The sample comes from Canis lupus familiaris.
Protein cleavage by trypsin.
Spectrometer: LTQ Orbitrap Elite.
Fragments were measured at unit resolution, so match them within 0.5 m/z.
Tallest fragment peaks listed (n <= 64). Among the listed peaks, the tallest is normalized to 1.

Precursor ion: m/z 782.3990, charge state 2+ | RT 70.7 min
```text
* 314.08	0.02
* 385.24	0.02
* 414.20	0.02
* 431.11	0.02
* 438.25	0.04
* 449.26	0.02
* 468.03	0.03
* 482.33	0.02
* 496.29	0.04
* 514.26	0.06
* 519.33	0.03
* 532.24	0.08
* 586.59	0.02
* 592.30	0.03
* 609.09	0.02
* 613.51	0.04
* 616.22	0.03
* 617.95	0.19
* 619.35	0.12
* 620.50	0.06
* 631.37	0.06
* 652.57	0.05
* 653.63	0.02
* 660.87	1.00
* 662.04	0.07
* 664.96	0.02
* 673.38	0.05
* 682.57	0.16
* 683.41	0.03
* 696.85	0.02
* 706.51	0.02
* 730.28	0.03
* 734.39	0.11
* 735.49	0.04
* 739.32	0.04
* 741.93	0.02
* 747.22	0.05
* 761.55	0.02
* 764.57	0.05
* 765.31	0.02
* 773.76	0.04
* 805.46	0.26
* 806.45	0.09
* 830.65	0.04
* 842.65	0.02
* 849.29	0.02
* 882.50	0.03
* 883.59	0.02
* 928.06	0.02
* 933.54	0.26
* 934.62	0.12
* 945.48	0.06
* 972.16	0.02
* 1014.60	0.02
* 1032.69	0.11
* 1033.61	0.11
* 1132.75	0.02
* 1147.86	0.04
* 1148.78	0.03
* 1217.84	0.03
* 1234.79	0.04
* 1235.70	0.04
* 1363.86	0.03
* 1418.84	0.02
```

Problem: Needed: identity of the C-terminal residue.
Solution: Lysine, symbol K.

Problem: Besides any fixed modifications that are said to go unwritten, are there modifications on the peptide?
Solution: No, none to report.

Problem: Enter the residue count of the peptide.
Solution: Peptide length = 15 residues.

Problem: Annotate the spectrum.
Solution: [(619.35, "y(6)+"), (734.39, "y(7)+ +D"), (805.46, "y(8)+ +A"), (933.54, "y(9)+ +K"), (1032.69, "y(10)+ +V"), (1234.79, "y(12)+ +SD"), (617.95, "y(12)++"), (682.57, "y(13)++ +E"), (532.24, "b(5)+"), (631.37, "b(6)+ +V"), (945.48, "b(9)+ +KAD"), (414.20, "y(4)-NH3+"), (1014.60, "y(10)-H2O+"), (514.26, "b(5)-H2O+"), (620.50, "y(6)+ isotope"), (735.49, "y(7)+ isotope"), (806.45, "y(8)+ isotope"), (934.62, "y(9)+ isotope")]

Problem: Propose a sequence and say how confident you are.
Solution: SLESDVKADTSGNLK [confident]

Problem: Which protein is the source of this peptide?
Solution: Annexin A13 (ANXA13, Q29471), residues 135 to 149 (other genes whose proteins hold it: 4).